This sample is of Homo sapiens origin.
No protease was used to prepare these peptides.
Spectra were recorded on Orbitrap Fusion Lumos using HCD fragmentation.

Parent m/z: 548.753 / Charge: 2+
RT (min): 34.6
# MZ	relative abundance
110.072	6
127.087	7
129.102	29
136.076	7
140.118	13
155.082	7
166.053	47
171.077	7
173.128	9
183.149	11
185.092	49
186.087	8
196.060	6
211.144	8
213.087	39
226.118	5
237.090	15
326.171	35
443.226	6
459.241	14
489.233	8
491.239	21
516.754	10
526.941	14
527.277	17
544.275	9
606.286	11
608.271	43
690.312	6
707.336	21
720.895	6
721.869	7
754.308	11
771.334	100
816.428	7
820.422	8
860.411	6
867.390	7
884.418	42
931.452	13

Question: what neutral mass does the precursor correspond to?
Subtract 1.00728 from the m/z and multiply the result by 2: 1095.491 Da.

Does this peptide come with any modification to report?
Yes. What should be reported: oxidation on M9.

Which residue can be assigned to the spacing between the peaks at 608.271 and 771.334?
The step is 163.063; tyrosine (Y) has residue mass 163.063 and matches it.

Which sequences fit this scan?
DPLYKENAM[Oxidation], 99%

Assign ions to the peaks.
136.076 [imm(Y)], 166.053 [y1], 183.149 [int(PL-CO)], 185.092 [a2], 186.087 [int(NA)], 211.144 [int(PL)], 213.087 [b2], 237.090 [y2], 326.171 [b3], 443.226 [int(KENA)], 459.241 [y8-CH4SO++], 489.233 [b4], 491.239 [y8++], 516.754 [precursor-CH4SO++], 544.275 [y5-CH4SO], 608.271 [y5], 707.336 [y6-CH4SO], 754.308 [y6-NH3], 771.334 [y6], 820.422 [y7-CH4SO], 860.411 [b7], 867.390 [y7-NH3], 884.418 [y7], 931.452 [b8]